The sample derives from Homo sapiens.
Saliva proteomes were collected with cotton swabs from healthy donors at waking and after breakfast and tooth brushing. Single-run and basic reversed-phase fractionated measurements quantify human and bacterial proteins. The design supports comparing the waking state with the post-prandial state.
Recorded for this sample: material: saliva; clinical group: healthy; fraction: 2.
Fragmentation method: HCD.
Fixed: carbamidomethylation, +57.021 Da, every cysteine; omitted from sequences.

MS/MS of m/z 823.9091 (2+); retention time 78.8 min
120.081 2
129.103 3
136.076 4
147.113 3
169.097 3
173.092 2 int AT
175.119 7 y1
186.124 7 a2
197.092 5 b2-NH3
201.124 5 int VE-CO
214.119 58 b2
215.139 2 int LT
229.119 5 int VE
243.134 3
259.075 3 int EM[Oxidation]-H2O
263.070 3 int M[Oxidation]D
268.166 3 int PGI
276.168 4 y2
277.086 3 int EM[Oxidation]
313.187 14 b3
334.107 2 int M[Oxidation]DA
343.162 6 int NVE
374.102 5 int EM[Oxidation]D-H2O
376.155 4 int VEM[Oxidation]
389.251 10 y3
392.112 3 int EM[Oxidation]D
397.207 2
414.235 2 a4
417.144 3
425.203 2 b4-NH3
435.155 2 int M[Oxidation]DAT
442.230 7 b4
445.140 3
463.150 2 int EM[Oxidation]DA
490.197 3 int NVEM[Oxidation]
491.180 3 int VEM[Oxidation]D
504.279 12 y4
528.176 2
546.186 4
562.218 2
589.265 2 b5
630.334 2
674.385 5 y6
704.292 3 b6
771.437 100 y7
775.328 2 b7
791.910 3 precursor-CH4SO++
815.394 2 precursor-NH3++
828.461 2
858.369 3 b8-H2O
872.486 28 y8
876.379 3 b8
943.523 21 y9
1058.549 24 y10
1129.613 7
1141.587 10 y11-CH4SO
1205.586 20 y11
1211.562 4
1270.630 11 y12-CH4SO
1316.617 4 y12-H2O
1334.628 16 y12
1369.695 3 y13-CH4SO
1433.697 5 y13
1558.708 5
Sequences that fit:
#1 VNVEM[Oxidation]DATPGIDLTR 99%
PTMs: oxidation on M5
Theoretical neutral mass: 1645.7981 Da
Precursor error: +3.3 ppm
Explained intensity: 89%
Protein match: Keratin, type I cytoskeletal 13 (KRT13, P13646)
Measured neutral mass: 1645.804 Da